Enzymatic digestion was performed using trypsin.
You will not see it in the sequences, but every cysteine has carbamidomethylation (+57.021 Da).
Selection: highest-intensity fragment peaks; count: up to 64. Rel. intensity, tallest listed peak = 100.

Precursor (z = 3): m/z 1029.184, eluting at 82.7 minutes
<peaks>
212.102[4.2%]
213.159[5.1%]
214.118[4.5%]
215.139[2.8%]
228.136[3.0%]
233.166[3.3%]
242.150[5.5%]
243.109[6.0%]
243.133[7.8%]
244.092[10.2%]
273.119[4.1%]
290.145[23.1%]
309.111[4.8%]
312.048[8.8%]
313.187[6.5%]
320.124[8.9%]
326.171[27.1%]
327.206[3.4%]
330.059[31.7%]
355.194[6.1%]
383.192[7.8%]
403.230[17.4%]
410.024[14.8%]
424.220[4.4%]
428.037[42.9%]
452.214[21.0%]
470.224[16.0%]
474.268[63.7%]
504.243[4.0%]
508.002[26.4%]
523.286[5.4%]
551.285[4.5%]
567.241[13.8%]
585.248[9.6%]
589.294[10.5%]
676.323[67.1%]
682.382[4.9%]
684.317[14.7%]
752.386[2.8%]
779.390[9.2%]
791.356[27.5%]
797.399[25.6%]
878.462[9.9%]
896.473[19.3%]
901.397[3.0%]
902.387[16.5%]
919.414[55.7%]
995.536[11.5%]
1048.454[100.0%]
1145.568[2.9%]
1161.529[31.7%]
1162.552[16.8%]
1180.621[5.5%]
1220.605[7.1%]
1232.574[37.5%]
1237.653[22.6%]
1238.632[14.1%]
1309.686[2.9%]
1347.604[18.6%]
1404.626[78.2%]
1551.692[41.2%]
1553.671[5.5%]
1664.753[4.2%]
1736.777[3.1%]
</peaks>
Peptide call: DSGPLDVLVVNAGIAIFGDALEQDSDAIDR (50%); alternatively DSGPLDVLVVNAGIALFGDALEQDSDAIDR (50%)
I/L variants: identical fragment masses.
Fragment annotation (top candidate):
<peaks>
212.102[4.2%] (unknown)
213.159[5.1%] (int VL)
214.118[4.5%] (int VN)
215.139[2.8%] (int LE-CO)
228.136[3.0%] (unknown)
233.166[3.3%] (unknown)
242.150[5.5%] (int AGI)
243.109[6.0%] (int NAG)
243.133[7.8%] (int LE)
244.092[10.2%] (int QD)
273.119[4.1%] (y2-NH3)
290.145[23.1%] (y2)
309.111[4.8%] (unknown)
312.048[8.8%] (unknown)
313.187[6.5%] (int VVN)
320.124[8.9%] (int FGD)
326.171[27.1%] (int PLD)
327.206[3.4%] (unknown)
330.059[31.7%] (unknown)
355.194[6.1%] (unknown)
383.192[7.8%] (int GPLD)
403.230[17.4%] (y3)
410.024[14.8%] (unknown)
424.220[4.4%] (unknown)
428.037[42.9%] (unknown)
452.214[21.0%] (b5-H2O)
470.224[16.0%] (b5)
474.268[63.7%] (y4)
504.243[4.0%] (unknown)
508.002[26.4%] (unknown)
523.286[5.4%] (unknown)
551.285[4.5%] (unknown)
567.241[13.8%] (b6-H2O)
585.248[9.6%] (b6)
589.294[10.5%] (y5)
676.323[67.1%] (y6)
682.382[4.9%] (unknown)
684.317[14.7%] (b7)
752.386[2.8%] (unknown)
779.390[9.2%] (b8-H2O)
791.356[27.5%] (y7)
797.399[25.6%] (b8)
878.462[9.9%] (b9-H2O)
896.473[19.3%] (b9)
901.397[3.0%] (y8-H2O)
902.387[16.5%] (y8-NH3)
919.414[55.7%] (y8)
995.536[11.5%] (b10)
1048.454[100.0%] (y9)
1145.568[2.9%] (unknown)
1161.529[31.7%] (y10)
1162.552[16.8%] (unknown)
1180.621[5.5%] (b12)
1220.605[7.1%] (b13-NH3)
1232.574[37.5%] (y11)
1237.653[22.6%] (b13)
1238.632[14.1%] (unknown)
1309.686[2.9%] (unknown)
1347.604[18.6%] (y12)
1404.626[78.2%] (y13)
1551.692[41.2%] (y14)
1553.671[5.5%] (unknown)
1664.753[4.2%] (y15)
1736.777[3.1%] (unknown)
</peaks>